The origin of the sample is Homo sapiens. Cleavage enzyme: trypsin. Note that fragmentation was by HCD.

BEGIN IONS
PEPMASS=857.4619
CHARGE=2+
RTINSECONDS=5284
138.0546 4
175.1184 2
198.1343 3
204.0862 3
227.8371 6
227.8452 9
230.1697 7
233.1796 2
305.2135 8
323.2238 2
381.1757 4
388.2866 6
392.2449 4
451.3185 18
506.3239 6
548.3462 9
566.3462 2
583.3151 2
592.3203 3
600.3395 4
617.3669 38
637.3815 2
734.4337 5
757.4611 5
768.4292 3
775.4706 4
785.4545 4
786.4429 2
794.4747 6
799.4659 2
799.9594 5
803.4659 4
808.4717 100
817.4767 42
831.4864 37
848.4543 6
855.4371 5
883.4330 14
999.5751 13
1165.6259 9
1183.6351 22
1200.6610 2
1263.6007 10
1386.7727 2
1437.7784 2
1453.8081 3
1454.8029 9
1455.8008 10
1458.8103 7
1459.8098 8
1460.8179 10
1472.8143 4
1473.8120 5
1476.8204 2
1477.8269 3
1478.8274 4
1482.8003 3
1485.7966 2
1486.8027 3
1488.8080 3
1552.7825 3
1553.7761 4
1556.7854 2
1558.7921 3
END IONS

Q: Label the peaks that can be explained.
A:
ion	m/z
y1 +K[TMTpro]	451.3185
y2 +D	566.3462
y3 +A	637.3815
y4 +P	734.4337
y5 +P	831.4864
y7 +PA	999.5751
b1 +[TMTpro]-S	392.2449
b2 +R	548.3462
b5 +S[Phospho]PA	883.4330
b9	1263.6007
b3-H3PO4	617.3669
b5-H3PO4	785.4545
b9-H3PO4	1165.6259
b9-H3PO4^2	583.3151
a5	855.4371
p-H3PO4^2	808.4717
p-H2O^2	848.4543
int(PPAD)	381.1757
tag ion	305.2135

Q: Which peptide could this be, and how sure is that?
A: [TMTpro]-SRS[Phospho]PAPPADK[TMTpro]
ID confidence: 99%

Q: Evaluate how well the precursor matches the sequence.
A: Calculation gives m/z 857.4627, hence an error of -0.9 ppm.

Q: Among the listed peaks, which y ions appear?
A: y1, y2, y3, y4, y5 and y7.

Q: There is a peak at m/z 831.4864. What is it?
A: The peak at m/z 831.4864 comes from y5, that is, the last 5 residues (PPADK), charge 1+.